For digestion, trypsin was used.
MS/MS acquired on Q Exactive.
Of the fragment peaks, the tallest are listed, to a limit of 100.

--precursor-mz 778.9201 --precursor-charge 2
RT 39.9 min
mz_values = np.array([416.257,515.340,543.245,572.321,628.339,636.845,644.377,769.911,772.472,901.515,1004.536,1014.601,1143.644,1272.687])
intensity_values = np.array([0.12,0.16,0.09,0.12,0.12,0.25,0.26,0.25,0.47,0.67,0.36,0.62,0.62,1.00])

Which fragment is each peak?
644.377 [y6], 772.472 [y7 +K], 901.515 [y8 +E], 1014.601 [y9 +L], 1143.644 [y10 +E], 572.321 [y10++], 1272.687 [y11 +E], 636.845 [y11++], 543.245 [b6], 628.339 [y11-NH3++], 769.911 [prec-H2O++]

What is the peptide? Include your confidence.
{"GGGIEELEKEVAGLR": "confident, 99%"}

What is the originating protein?
Peroxisomal and mitochondrial division factor 2 (PMD2, Q9SHJ6), residues 143 to 157 (not unique: other genes encoding it, 3).

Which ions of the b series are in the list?
b6.

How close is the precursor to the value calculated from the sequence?
Theoretical m/z 778.9176; mass error +3.2 ppm.

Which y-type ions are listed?
y6, y7, y8, y9, y10 and y11.